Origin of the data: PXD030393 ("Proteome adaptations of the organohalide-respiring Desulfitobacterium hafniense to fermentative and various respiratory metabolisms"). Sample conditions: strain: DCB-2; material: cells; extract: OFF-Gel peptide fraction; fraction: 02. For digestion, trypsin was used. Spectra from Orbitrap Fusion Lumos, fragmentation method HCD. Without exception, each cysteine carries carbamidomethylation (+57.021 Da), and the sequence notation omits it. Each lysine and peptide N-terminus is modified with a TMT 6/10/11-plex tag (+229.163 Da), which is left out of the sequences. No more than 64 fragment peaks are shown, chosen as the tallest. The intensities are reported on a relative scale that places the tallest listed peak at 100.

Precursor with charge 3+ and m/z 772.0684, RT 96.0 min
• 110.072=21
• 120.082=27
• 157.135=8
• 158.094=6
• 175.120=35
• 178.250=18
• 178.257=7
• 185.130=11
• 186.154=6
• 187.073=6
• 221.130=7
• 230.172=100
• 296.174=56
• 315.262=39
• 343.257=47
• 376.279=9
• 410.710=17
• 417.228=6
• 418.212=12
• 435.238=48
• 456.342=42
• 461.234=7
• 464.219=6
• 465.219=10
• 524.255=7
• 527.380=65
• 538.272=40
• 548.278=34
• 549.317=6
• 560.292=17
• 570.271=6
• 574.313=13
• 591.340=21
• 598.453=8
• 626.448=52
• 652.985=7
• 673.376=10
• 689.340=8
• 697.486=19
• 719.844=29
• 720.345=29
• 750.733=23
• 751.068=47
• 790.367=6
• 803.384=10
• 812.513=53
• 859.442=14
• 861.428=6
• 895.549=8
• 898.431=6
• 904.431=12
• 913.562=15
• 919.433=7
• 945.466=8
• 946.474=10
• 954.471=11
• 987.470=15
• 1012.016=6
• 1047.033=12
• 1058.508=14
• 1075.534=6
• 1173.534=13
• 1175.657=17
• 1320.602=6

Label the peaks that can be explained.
{"120.082": "imm F", "157.135": "LA-CO internal", "158.094": "y1-NH3+", "175.120": "y1+", "185.130": "LA internal", "187.073": "AD internal", "230.172": "whole tag", "296.174": "y4++", "315.262": "a1+", "343.257": "b1+", "410.710": "y6++", "417.228": "y3-H2O+", "418.212": "y3-NH3+", "435.238": "y3+", "456.342": "b2+", "461.234": "y7++", "527.380": "b3+", "538.272": "y9-CH4SO++", "570.271": "y9++", "574.313": "y4-NH3+", "591.340": "y4+", "598.453": "a4+", "626.448": "b4+", "689.340": "y5-NH3+", "697.486": "b5+", "750.733": "precursor-CH4SO+++", "751.068": "precursor-CH4SO+++ isotope", "803.384": "y6-NH3+", "812.513": "b6+", "895.549": "b7-H2O+", "904.431": "y7-NH3+", "913.562": "b7+", "1075.534": "y9-CH4SO+", "1175.657": "b9+"}

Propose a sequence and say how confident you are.
ILAVADTFDAM(ox)TNDRPYR (99%)

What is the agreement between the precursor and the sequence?
The deviation from the calculated m/z of 772.0615 is +9.0 ppm.

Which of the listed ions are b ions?
b1, b2, b3, b4, b5, b6, b7 and b9.